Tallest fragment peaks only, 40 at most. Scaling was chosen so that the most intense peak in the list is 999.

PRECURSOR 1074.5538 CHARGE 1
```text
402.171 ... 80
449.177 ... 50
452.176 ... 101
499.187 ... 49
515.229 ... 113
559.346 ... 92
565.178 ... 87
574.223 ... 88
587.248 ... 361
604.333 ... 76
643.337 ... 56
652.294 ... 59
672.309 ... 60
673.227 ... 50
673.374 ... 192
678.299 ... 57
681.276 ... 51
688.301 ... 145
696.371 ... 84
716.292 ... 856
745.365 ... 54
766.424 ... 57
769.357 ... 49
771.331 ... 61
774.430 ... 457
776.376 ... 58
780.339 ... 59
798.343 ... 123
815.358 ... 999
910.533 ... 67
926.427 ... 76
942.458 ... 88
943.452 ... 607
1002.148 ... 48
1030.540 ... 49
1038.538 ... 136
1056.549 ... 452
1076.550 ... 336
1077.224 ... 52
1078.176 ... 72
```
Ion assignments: 559.346 = y5; 673.374 = y6 +N; 774.430 = y7 +T; 402.171 = b3 +YHT; 587.248 = b5 +NA; 716.292 = b6 +E; 815.358 = b7 +V; 943.452 = b8 +K; 499.187 = b4-NH3; 798.343 = b7-NH3; 926.427 = b8-NH3; 688.301 = a6; 1056.549 = precursor-H2O
Peptide call: YHTNAEVKL (99%)
Modified residues: none | Share of listed intensity explained: 68% | Bond coverage: 7 of 8 | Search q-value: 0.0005 | Organism: Homo sapiens | Observed mass: 1073.547 Da | Order taken from the database: Y1-H2

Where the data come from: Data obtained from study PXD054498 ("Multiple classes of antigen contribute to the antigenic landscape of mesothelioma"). Species: Homo sapiens. Sample details: material: pleural effusion cells; clinical group: epithelioid malignant pleural mesothelioma; extract: HLA class I peptides (W6/32 immunoprecipitation). Measurement was carried out with no protease digestion. What were the spectra measured on? Bruker Daltonics timsTOF series.